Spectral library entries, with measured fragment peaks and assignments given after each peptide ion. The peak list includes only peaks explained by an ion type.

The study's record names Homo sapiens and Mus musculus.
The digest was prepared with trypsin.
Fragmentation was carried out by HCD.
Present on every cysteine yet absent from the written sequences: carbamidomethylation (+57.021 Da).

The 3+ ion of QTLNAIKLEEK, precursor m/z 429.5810
129.102 100 y1-H2O
130.086 32 y1-NH3
147.112 49 y1
213.087 9 b2-NH3
258.144 23 y2-H2O
276.156 18 y2
299.173 12 LNA internal
405.199 12 y3
415.753 13 y7^2
423.579 28 prec-H2O^3
439.230 16 b4-H2O
464.260 15 y8-NH3^2
472.772 27 y8^2
510.265 33 b5-H2O
511.258 15 b5-NH3
518.282 37 y4
623.352 13 b6-H2O
646.376 65 y5
830.501 12 y7
944.546 11 y8
Confidence in the match: very high, 99%

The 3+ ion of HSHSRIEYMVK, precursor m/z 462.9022
110.071 100 imm. H
129.102 25 y1-H2O
130.086 20 y1-NH3
136.076 7 imm. Y
147.113 19 y1
225.098 10 b2
424.212 11 b7^2
456.898 8 prec-H2O^3
505.743 26 b8^2
562.255 11 b9-H2O^2
605.285 20 b5
625.325 8 y10^2
Confidence in the match: very high, 98%

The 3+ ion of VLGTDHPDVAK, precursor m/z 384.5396
110.071 36 imm. H
129.102 57 y1-H2O
130.086 50 y1-NH3
147.113 73 y1
185.165 100 a2
213.160 16 b2
218.151 22 y2
225.097 9 DH-CO internal
253.095 9 DH internal
312.159 14 b6^2
317.217 21 y3
333.683 19 y6^2
411.162 17 GTDH internal
461.226 18 y9-H2O^2
467.737 13 b9^2
470.230 54 y9^2
526.773 19 y10^2
529.299 65 y5
666.366 16 y6
781.385 21 y7
835.394 13 b8
Confidence in the match: very high, 99%

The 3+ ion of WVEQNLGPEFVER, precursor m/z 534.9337
120.081 61 imm. F
127.087 20 GP-CO internal
155.082 15 GP internal
159.092 21 imm. W
175.118 36 y1
199.107 17 PE-CO internal
227.104 16 PE internal
258.160 22 a2
284.125 6 GPE internal
286.155 15 b2
287.133 6 y2-NH3
304.163 8 y2
374.172 7 PEF internal
379.696 7 y6-H2O^2
388.700 48 y6^2
397.188 10 b3-H2O
403.229 15 y3
415.198 6 b3
543.259 15 b4
550.297 57 y4
640.271 23 b5-NH3
657.299 37 b5
661.331 17 y5-H2O
679.340 38 y5
776.393 92 y6
833.415 100 y7
Confidence in the match: very high, 99%